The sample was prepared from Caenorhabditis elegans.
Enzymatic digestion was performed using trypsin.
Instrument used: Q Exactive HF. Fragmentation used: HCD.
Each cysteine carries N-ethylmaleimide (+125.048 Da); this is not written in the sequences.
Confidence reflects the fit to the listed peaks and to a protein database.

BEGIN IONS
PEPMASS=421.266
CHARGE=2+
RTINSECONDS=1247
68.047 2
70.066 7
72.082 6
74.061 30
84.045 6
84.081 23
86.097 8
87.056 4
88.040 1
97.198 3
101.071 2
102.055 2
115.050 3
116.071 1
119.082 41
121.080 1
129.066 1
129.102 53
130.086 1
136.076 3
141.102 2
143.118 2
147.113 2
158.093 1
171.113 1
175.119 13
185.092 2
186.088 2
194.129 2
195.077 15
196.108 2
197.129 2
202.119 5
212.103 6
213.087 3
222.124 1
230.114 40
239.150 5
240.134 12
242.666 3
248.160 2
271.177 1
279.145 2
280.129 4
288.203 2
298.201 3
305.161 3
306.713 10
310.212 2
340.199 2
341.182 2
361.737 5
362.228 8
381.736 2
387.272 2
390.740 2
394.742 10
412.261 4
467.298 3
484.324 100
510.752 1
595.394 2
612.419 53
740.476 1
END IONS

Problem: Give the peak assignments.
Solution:
  175.119 y1 +R
  288.203 y2 +L
  387.272 y3 +V
  484.324 y4 +P
  242.666 y4++
  612.419 y5 +K
  306.713 y5++
  740.476 y6 +Q
  230.114 b2 +TQ
  158.093 y1-NH3
  271.177 y2-NH3
  467.298 y4-NH3
  595.394 y5-NH3
  298.201 y5-NH3++
  362.228 y6-NH3++
  212.103 b2-H2O
  213.087 b2-NH3
  340.199 b3-H2O
  341.182 b3-NH3
  74.061 a1
  202.119 a2
  412.261 parent-H2O++
  197.129 internal PV
  310.212 internal PVL
  70.066 immonium P
  72.082 immonium V
  84.045 immonium Q-NH3
  84.081 immonium K-NH3
  86.097 immonium L/I
  101.071 immonium Q

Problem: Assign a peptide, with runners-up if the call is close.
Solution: TQKPVLR (0.99)